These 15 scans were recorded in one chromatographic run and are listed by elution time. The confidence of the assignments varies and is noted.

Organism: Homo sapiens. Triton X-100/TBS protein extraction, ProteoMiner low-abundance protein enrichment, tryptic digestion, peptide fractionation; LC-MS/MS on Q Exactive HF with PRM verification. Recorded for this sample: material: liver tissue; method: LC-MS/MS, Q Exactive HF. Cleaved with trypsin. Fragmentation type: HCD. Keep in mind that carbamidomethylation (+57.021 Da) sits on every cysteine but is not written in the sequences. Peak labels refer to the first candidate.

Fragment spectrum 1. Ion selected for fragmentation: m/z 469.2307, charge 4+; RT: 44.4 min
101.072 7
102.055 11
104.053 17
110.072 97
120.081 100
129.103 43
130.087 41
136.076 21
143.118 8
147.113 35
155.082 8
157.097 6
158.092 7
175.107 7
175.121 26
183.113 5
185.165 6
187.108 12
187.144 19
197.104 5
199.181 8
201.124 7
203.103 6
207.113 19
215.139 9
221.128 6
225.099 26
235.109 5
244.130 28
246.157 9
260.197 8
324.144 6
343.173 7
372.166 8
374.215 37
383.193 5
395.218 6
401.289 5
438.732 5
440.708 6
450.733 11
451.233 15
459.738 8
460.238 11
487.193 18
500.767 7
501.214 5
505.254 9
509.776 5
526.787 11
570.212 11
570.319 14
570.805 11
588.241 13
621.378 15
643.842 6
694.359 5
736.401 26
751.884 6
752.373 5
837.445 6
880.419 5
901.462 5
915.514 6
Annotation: y1 +K 147.113, y2 +L 260.197, y3^2 +L 187.144, y7 915.514, y8^2 +H 526.787, y10^2 +FS 643.842, y11^2 +T 694.359, b2 +HS 225.099, b3 +F 372.166, b4 +D 487.193, b5 +T 588.241, b12^3 501.214, y1-18 129.103, y1-17 130.087, a2 197.104, int SF-28 207.113, int SF 235.109, immonium H 110.072, immonium F 120.081
ID: HSFDTFSHQ(deam)RPCLLK
ID confidence: 99%

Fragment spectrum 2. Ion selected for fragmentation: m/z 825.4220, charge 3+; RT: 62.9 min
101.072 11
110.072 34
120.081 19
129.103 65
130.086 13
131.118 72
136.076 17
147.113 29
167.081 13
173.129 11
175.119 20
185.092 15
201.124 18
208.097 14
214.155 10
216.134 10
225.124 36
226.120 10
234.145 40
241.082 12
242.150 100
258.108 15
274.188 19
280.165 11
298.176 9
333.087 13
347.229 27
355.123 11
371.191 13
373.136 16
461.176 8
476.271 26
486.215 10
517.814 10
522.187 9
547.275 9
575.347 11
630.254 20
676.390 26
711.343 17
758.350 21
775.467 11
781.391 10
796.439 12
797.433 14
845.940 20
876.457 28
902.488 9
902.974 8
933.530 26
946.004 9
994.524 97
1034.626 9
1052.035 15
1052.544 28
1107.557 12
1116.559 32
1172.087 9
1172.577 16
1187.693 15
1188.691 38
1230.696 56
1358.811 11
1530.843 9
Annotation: y1 +K 147.113, y2 +S 234.145, y3 +L 347.229, y4 +E 476.271, y5 +V 575.347, y6 +T 676.390, y7 +V 775.467, y9 +SA 933.530, y12 +PSI 1230.696, y15 +GDK 1530.843, y16^2 +C 845.940, y17^2 +L 902.488, y18^2 +S 946.004, y19^2 +P 994.524, y20^2 +D 1052.035, y21^2 +E 1116.559, b2 +IQ 242.150, b3 +E 371.191, b4 +D 486.215, y1-18 129.103, y1-17 130.086, y2-18 216.134, y21-18^2 1107.557, y22-17^2 1172.087, b2-17 225.124, a2 214.155, int PS-18 167.081, int SL-28 173.129, int PS 185.092, int SL 201.124, int QE 258.108, int PSL-18 280.165, int PSL 298.176, int CGD 333.087, int QED-18 355.123, int QED 373.136, int PSLCGD 630.254, immonium Q 101.072, y20^2 iso1 1052.544
ID: IQEDPSLCGDKPSISAVTVELSK with an M+1 precursor
ID confidence: 90%

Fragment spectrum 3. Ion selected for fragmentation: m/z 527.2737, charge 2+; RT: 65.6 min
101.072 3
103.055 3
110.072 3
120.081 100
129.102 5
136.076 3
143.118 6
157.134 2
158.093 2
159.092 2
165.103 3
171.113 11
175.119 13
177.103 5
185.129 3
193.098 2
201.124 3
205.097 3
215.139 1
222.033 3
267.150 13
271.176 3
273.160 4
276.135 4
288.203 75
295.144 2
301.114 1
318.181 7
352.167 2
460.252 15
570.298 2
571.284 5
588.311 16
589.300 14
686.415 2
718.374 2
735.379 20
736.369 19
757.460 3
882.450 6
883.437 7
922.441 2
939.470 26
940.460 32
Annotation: y1 +R 175.119, y2 +I 288.203, y4 +GD 460.252, y5 +Q 588.311, y6 +F 735.379, y7 +F 882.450, y8 +G 939.470, b2 +IG 171.113, b3 +F 318.181, y1-17 158.093, y2-17 271.176, y5-18 570.298, y5-17 571.284, y8-17 922.441, a2 143.118, int GF-28 177.103, int GF 205.097, int FF-28 267.150, int FQ 276.135, int FF 295.144, int QGD 301.114, int GFF 352.167, immonium Q 101.072, immonium F 120.081
ID: IGFFQGDIR with an M+1 precursor
ID confidence: 75%
Competing matches: IGFFQ(deam)GDIR (confidence 10%)
Deamidation and a 13C precursor both add about 1 Da.

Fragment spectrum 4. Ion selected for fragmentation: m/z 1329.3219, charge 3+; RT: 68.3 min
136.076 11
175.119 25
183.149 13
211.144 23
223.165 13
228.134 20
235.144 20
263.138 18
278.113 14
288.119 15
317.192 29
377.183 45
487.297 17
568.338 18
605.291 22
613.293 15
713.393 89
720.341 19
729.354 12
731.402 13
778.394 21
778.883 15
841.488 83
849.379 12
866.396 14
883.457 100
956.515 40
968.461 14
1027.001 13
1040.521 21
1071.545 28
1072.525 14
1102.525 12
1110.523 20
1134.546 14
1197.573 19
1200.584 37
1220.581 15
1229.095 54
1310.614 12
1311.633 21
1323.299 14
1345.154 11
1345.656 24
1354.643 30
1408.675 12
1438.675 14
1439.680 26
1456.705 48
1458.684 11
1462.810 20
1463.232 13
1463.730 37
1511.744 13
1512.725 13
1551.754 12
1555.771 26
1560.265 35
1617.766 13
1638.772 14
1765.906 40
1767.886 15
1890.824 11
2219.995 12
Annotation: y1 +R 175.119, y3 +AA 317.192, y5 +AV 487.297, y7 +PE 713.393, y8 +K 841.488, y9 +D 956.515, y10 +D 1071.545, y11 +E 1200.584, y13 +QQ 1456.705, y14 +V 1555.771, y14^2 778.394, y16 +PL 1765.906, y16^2 883.457, y19^2 +TGE 1027.001, y25^2 1345.154, y27^2 +HV 1463.232, y28^2 +P 1511.744, y29^2 +P 1560.265, b2 +VY 263.138, b3 +N 377.183, b5 +LD 605.291, b7 +FN 866.396, b10 +PPH 1197.573, b20^2 1110.523, y12-18 1310.614, y12-17 1311.633, y13-18 1438.675, y13-17 1439.680, y13-17^2 720.341, y29-17^2 1551.754, b7-17 849.379, a2 235.144, p-17^3 1323.299, int PL-28 183.149, int PL 211.144, int NL 228.134, int YN 278.113, int TGE 288.119, immonium Y 136.076, y25^2 iso1 1345.656, y27^2 iso1 1463.730
ID: VYNLDFNPPHVHGIDDVTGEPLVQQEDDKPEAVAAR with an M+1 precursor
ID confidence: 90%

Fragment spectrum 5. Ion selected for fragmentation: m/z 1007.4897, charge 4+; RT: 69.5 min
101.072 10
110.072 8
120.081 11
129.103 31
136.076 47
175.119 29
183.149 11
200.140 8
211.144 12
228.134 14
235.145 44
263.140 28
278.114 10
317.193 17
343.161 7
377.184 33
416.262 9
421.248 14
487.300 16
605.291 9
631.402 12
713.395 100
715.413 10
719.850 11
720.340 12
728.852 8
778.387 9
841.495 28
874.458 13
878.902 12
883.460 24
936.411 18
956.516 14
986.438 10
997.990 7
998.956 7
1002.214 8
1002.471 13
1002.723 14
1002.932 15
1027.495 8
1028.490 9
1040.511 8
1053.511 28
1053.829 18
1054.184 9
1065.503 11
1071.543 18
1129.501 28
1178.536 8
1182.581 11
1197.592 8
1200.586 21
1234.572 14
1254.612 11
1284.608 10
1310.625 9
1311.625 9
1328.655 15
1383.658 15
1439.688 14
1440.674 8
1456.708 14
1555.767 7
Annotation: y1 +R 175.119, y3 +AA 317.193, y4 +V 416.262, y5 +A 487.300, y7 +PE 713.395, y8 +K 841.495, y8^2 421.248, y9 +D 956.516, y10 +D 1071.543, y11 +E 1200.586, y12 +Q 1328.655, y13 +Q 1456.708, y13^2 728.852, y14 +V 1555.767, y14^2 778.387, y16^2 +PL 883.460, y29^3 1040.511, y11-18 1182.581, y12-18 1310.625, y12-17 1311.625, y13-17 1439.688, y13-18^2 719.850, y13-17^2 720.340, y16-18^2 874.458, int PL-28 183.149, int NL-28 200.140, int PL 211.144, int NL 228.134, int YN 278.114, int NLD 343.161, immonium Q 101.072, immonium H 110.072, immonium F 120.081, immonium Y 136.076
ID: (ac)-VYNLDFNPPHVHGIDDVTGEPLVQQEDDKPEAVAAR
ID confidence: 90%

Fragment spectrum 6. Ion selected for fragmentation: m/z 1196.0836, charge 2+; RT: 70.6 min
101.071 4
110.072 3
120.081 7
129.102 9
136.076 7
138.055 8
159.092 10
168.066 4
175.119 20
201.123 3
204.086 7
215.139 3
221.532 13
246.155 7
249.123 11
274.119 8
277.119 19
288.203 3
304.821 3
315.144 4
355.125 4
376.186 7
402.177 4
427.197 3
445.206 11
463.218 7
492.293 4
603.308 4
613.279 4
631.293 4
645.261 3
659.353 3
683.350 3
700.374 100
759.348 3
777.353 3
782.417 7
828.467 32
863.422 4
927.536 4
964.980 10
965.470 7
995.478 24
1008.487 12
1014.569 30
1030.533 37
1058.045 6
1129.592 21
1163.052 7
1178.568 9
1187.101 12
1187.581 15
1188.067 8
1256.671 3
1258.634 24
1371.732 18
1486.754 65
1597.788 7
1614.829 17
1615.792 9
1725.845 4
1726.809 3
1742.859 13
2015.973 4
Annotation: y1 +R 175.119, y2 +A 246.155, y6 700.374, y7 +K 828.467, y8 +V 927.536, y9 +S 1014.569, y10 +D 1129.592, y11 +E 1258.634, y12 +L 1371.732, y13 +D 1486.754, y14 +Q 1614.829, y15 +Q 1742.859, y16^2 +W 964.980, y17 +S 2015.973, y17^2 1008.487, y18^2 +V 1058.045, b2 +EF 277.119, b3 +V 376.186, b4 +S 463.218, b6 +WQ 777.353, y6-17 683.350, y14-17 1597.788, y15-17 1725.845, y15-17^2 863.422, b4-18 445.206, b5-18 631.293, b6-18 759.348, a2 249.123, p-17^2 1187.581, int SW 274.119, int WQ 315.144, int SWQ 402.177, immonium Q 101.071, immonium F 120.081, immonium W 159.092
ID: EFVSWQQDLEDSVKPTQQAR
ID confidence: 99%

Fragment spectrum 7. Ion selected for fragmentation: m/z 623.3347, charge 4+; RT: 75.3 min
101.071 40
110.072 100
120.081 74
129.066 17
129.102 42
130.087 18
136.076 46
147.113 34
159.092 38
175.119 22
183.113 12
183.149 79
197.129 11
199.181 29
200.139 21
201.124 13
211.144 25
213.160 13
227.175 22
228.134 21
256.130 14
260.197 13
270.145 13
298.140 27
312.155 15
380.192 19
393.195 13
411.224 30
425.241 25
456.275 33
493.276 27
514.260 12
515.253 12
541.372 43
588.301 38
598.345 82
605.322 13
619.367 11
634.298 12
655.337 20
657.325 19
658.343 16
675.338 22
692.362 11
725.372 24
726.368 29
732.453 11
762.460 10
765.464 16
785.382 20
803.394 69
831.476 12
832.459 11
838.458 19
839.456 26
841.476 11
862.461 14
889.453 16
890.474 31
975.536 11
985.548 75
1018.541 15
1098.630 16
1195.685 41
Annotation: y1 +K 147.113, y2 +L 260.197, y5 +PAL 541.372, y7 +SH 765.464, y9 +GY 985.548, y9^2 493.276, y10 +I 1098.630, y11 +P 1195.685, y11^2 598.345, y1-18 129.102, y1-17 130.087, immonium Q 101.071, immonium H 110.072, immonium Y 136.076
ID: (ac)-M(ox)LDLYSQISSVPIGYSHPALLK
ID confidence: 90%

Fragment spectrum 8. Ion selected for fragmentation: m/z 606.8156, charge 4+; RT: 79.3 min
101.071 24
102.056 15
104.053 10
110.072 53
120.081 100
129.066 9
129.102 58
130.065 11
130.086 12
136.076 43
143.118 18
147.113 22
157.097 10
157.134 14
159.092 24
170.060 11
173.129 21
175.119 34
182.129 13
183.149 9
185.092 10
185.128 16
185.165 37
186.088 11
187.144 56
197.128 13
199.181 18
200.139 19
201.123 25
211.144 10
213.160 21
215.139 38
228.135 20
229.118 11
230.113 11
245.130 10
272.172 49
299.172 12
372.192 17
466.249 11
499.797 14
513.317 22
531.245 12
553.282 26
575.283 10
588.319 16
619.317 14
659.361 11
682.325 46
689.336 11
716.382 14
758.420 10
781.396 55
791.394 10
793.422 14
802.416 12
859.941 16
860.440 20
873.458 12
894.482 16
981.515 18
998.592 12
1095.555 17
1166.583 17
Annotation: y1 +R 175.119, y2 +P 272.172, y4 +GH 466.249, y5 +S 553.282, y6 +E 682.325, y7 +V 781.396, y8 +L 894.482, y9 +S 981.515, y10 +N 1095.555, y11 +A 1166.583, y12^2 +A 619.317, b2 +TL 215.139, b5 +MTQ 575.283, y16-17^2 802.416, b2-18 197.128, a2 187.144, int NLA 299.172, immonium Q 101.071, immonium E 102.056, immonium M 104.053, immonium H 110.072
ID: TLMTQIDGVNLAANSLVESGHPR with an M+1 precursor
ID confidence: 90%

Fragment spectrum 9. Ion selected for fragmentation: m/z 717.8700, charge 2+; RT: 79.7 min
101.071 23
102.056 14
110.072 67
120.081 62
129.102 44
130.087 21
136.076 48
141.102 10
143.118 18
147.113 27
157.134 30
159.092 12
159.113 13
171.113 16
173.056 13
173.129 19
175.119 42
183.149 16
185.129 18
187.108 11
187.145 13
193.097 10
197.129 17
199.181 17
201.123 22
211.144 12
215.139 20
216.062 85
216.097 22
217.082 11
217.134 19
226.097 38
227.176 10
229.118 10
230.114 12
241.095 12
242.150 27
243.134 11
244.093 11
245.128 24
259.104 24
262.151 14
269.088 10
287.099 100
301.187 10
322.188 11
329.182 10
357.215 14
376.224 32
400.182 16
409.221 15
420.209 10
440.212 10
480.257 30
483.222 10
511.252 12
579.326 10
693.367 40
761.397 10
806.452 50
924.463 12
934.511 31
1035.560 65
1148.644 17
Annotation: y1 +R 175.119, y2 +S 262.151, y3 +F 409.221, y4 +A 480.257, y5 +V 579.326, y6 +N 693.367, y7 +L 806.452, y8 +Q 934.511, y9 +T 1035.560, y10 +L 1148.644, b2 +(carb)-DG 216.062, b3 +A 287.099, b4 +L 400.182, y2-17 245.128, b3-18 269.088, b5-18 483.222, a3 259.104, int VA-28 143.118, int AL-28 157.134, int VA 171.113, int AL 185.129, int LT-28 187.145, int LT-18 197.129, int LT 215.139, int TQ 230.114, int QL 242.150, immonium Q 101.071, immonium F 120.081
ID: (carb)-DGALTQLNVAFSR
ID confidence: 99%

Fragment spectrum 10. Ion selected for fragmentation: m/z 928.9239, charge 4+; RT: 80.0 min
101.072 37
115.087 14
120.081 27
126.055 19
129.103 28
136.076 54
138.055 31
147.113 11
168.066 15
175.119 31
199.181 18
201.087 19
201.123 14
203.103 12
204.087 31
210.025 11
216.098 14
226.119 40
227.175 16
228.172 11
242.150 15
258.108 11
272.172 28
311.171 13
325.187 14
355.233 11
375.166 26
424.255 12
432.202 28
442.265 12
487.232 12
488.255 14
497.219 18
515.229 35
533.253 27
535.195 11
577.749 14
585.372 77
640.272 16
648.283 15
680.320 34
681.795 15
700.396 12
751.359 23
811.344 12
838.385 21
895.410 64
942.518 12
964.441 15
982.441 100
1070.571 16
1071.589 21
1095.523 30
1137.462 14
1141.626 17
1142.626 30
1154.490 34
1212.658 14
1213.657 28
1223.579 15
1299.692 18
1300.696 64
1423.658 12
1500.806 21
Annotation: y1 +R 175.119, y2 +P 272.172, y3 +C 432.202, y4 +T 533.253, y5 +F 680.320, y6 +A 751.359, y7 +S 838.385, y8 +G 895.410, y9 +S 982.441, y10 +L 1095.523, y11 +Q 1223.579, y13 +AE 1423.658, b5 515.229, b11 1154.490, y9-18 964.441, b5-18 497.219, b11-17 1137.462, a5 487.232, int AE 201.087, int SL 201.123, int GSA 216.098, int PQ 226.119, int QL 242.150, int EQ 258.108, int PQV 325.187, int PYN 375.166, int CPYN 535.195, int PEGQNN 640.272, immonium Q 101.072, immonium F 120.081, immonium Y 136.076
ID: CPGSLPEGQNNPQVCPYNLYAEQLSGSAFTCPR with an M+1 precursor
ID confidence: 85%

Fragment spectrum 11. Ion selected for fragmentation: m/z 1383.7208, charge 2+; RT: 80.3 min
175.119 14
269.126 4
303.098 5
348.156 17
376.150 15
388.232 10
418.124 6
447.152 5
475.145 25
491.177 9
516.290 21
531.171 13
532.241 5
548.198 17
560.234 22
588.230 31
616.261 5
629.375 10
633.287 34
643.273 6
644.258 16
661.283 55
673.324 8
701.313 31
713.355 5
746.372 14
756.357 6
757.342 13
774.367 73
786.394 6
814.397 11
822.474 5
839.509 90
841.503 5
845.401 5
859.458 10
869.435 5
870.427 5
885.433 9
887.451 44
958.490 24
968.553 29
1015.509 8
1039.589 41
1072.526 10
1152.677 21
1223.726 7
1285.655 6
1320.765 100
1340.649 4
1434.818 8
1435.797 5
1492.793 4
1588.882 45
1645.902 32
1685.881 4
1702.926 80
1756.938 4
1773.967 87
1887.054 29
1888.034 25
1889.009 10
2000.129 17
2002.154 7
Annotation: y1 +R 175.119, y3 +NV 388.232, y4 +Q 516.290, y5 +I 629.375, y7 +PL 839.509, y8 +E 968.553, y9 +A 1039.589, y10 +L 1152.677, y11 +A 1223.726, y12 +P 1320.765, y13 +N 1434.818, y15 +PG 1588.882, y16 +G 1645.902, y17 +G 1702.926, y18 +A 1773.967, y19 +I 1887.054, y20 +L 2000.129, y17-17 1685.881, y18-17 1756.938, int PGN 269.126
ID: (ac)-M(ox)EYDGILIAGGPGNPALAEPLIQNVR
ID confidence: 90%

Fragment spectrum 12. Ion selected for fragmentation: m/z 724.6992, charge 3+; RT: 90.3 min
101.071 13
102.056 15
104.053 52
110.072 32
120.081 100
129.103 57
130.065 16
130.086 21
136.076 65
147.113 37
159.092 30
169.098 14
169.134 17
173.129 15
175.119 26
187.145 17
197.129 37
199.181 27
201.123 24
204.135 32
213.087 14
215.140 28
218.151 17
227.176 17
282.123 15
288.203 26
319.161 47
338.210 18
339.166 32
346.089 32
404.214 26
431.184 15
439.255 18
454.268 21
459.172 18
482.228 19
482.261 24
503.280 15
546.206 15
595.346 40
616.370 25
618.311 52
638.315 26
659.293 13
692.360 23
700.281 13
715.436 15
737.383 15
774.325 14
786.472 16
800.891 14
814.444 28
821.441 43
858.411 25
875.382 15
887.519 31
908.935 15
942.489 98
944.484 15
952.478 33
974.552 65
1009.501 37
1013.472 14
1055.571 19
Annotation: y1 +K 147.113, y2 +A 218.151, y6 618.311, y9 +PNL 942.489, y10 +L 1055.571, y14^2 800.891, y15^2 +D 858.411, y16^2 +T 908.935, y1-18 129.103, y1-17 130.086, y2-17 201.123, b3-17 338.210, b4-17 439.255, a1 101.071, immonium H 110.072, immonium F 120.081
ID: QLLTDFCTHLPNLPDSTAK with an M+1 precursor
ID confidence: 90%

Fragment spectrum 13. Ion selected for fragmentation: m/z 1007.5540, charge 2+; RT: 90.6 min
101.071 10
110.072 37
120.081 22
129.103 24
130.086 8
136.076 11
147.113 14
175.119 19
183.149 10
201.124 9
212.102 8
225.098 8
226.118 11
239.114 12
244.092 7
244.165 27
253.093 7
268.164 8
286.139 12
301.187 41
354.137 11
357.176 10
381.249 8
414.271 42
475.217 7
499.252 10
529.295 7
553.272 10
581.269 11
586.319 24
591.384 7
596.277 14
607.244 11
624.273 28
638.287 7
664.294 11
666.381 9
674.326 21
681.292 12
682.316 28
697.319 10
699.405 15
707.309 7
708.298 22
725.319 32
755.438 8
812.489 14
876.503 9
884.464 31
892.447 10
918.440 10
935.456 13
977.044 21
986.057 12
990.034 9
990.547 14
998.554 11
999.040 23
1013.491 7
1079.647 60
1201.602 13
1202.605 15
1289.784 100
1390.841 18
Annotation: y1 +K 147.113, y2 +P 244.165, y3 +G 301.187, y4 +I 414.271, y5 +D 529.295, y6 +G 586.319, y7 +I 699.405, y8 +I 812.489, y11 +PGI 1079.647, y13 +PL 1289.784, y14 +T 1390.841, b5 624.273, b6 +T 725.319, b8 +PL 935.456, b11 +PGI 1202.605, y1-18 129.103, y1-17 130.086, y15-18^2 755.438, b2-18 226.118, b5-17 607.244, b6-18 707.309, b6-17 708.298, b8-17 918.440, a5 596.277, p-18^2 998.554, p-17^2 999.040, int DH-28 225.098, int HT 239.114, int QD 244.092, int DH 253.093, int LPG 268.164, int IGD 286.139, int LQD 357.176, int LPGI 381.249, int PLPGII 591.384, immonium Q 101.071, immonium H 110.072
ID: (carb)-SLQDHTPLPGIIIGDIGPK
ID confidence: 99%

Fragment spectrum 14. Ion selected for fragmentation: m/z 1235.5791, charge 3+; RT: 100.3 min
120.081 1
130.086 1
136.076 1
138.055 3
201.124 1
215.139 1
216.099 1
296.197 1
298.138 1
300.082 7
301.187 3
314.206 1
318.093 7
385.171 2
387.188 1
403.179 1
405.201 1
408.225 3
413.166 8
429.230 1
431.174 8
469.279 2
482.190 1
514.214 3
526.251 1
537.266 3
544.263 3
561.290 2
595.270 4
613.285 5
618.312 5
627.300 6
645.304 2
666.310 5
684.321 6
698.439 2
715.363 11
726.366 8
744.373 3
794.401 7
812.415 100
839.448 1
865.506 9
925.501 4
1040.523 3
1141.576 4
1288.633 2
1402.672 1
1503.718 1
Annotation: y3 +EEK 405.201, y5 +GV 561.290, y6 +G 618.312, y7 +P 715.363, y8 +P 812.415, y9 +I 925.501, y10 +D 1040.523, y11 +T 1141.576, y12 +F 1288.633, y13 +N 1402.672, y14 +T 1503.718, b3 +DDS 318.093, b4 +I 431.174, b5 +I 544.263, b6 +T 645.304, b7 +V 744.373, y1-17 130.086, y3-18 387.188, y8-18 794.401, b3-18 300.082, b4-18 413.166, b5-18 526.251, b6-18 627.300, b7-18 726.366, b8-18 839.448, a4 403.179, int SI 201.124, int IT 215.139, int TN 216.099, int SII-18 296.197, int SII 314.206, int PPGGV 408.225, int PPGGVE 537.266, immonium F 120.081, immonium Y 136.076
ID: DDSIITVLTGNGDYYSSGNDLTNFTDIPPGGVEEK with an M+1 precursor
ID confidence: 80%
Competing matches: DDSIITVLTGN(deam)GDYYSSGNDLTNFTDIPPGGVEEK (confidence 5%)

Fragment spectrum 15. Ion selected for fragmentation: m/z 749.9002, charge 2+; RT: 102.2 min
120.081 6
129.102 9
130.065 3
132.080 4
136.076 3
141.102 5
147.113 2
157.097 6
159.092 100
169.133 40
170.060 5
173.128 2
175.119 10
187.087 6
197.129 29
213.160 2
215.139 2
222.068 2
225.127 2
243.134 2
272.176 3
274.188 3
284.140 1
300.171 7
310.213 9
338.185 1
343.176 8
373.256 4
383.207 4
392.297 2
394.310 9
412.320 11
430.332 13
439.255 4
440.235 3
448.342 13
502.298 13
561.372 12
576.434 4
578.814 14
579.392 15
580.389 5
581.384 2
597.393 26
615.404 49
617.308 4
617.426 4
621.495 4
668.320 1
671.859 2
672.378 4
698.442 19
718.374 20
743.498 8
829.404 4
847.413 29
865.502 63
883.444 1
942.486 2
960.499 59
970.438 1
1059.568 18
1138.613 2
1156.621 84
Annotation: y1 +R 175.119, y2 +V 274.188, y3 +V 373.256, y4 +E 502.298, y6 +TD 718.374, y7 +E 847.413, y8 +L 960.499, y9 +V 1059.568, y10 +P 1156.621, y10^2 578.814, y11^2 +W 671.859, b1 +(carb)-L 157.097, b2 +W 343.176, y7-18 829.404, y8-18 942.486, y10-18 1138.613, a1 129.102, int PV-28 169.133, int PV 197.129, int VL 213.160, int LE-28 215.139, int LE 243.134, int WP 284.140, int PVL 310.213, int WPV 383.207, int PVLE 439.255, immonium W 159.092
ID: (carb)-LWPVLETDEVVR
ID confidence: 99%